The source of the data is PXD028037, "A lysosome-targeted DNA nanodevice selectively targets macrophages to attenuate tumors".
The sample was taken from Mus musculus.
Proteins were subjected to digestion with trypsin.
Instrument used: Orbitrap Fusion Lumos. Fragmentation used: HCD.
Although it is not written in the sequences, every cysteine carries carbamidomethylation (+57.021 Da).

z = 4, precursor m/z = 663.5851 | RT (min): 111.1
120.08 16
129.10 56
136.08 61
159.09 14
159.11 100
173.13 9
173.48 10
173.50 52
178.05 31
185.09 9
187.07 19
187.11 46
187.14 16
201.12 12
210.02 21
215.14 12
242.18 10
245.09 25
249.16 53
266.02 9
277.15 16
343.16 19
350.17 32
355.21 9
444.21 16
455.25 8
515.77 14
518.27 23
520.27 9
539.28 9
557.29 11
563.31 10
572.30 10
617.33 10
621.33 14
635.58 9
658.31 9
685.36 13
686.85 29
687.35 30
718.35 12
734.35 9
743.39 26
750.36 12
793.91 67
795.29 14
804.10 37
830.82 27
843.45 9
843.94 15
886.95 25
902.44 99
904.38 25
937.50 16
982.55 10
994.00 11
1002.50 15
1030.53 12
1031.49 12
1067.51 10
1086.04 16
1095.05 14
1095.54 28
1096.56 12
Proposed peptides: {"SVYIGEETSVTLNDLKPATDYHAK": "99%"}
Mods: none
Formula: C117H183N29O41
Calculated mass: 2650.3126 Da
Mass error: -0.5 ppm
Intensity explained: 63%
Bond coverage: 16 of 23
Taxon: Mus musculus
Residues whose order the peaks leave open: S1-V2, N13-D14, P17-A18, T19-D20, H22-K24
Fragment matches: 159.11 [a2] | 902.44 [y8] | 793.91 [y14^2] | 136.08 [imm Y] | 129.10 [y1-H2O] | 249.16 [int YI-CO] | 187.11 [b2] | 350.17 [b3] | 686.85 [y12^2] | 743.39 [y13^2] | 886.95 [y16^2] | 518.27 [y4] | 187.07 [int GE] | 343.16 [int LND] | 277.15 [int YI] | 1086.04 [y20-H2O^2] | 187.14 [int TL-CO] | 937.50 [y17^2] | 444.21 [int TLND] | 843.94 [y15^2 iso1] | 515.77 [y9^2] | 1095.05 [y20^2] | 1030.53 [y9] | 215.14 [int TL] | 201.12 [y2-NH3] | 242.18 [int LK] | 563.31 [y10-H2O^2] | 1067.51 [b20^2] | 572.30 [y10^2] | 843.45 [y15^2] | 355.21 [y3] | 520.27 [b5] | 734.35 [y6]